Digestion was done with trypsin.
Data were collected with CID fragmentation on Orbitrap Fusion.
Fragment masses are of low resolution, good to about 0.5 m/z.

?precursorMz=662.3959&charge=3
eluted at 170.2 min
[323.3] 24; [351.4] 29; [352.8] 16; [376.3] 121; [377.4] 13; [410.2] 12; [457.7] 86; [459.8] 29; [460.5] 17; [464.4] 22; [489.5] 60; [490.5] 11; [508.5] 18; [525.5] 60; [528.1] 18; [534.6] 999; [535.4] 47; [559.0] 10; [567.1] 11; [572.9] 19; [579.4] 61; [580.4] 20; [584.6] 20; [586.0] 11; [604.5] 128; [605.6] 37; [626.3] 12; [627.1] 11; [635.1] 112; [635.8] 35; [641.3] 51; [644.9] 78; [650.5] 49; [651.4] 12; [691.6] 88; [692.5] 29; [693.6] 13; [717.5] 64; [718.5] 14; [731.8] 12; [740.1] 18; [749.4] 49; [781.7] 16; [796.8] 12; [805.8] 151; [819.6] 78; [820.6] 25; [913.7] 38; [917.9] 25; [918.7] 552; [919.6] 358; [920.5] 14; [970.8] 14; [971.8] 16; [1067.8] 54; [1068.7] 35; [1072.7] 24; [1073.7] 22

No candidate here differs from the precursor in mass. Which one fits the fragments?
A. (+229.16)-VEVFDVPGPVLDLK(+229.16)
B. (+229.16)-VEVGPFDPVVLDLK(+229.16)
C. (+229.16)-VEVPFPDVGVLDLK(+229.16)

A - (+229.16)-VEVFDVPGPVLDLK(+229.16). The b and y ions that match come to 13 for A, 4 for B and 4 for C.

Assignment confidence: 99%
Fragment annotation:
376.3,y1
377.4,y1 13C
457.7,y6^2+
489.5,y2
490.5,y2 13C
525.5,y8-H2O^2+
534.6,y8^2+
604.5,y3
605.6,y3 13C
635.1,b10^2+
691.6,b11^2+
717.5,y4
718.5,y4 13C
805.8,b13^2+
819.6,b5
820.6,b5 13C
913.7,y6
918.7,b6
919.6,b6 13C
970.8,y7
1067.8,y8
1068.7,y8 13C
1072.7,b8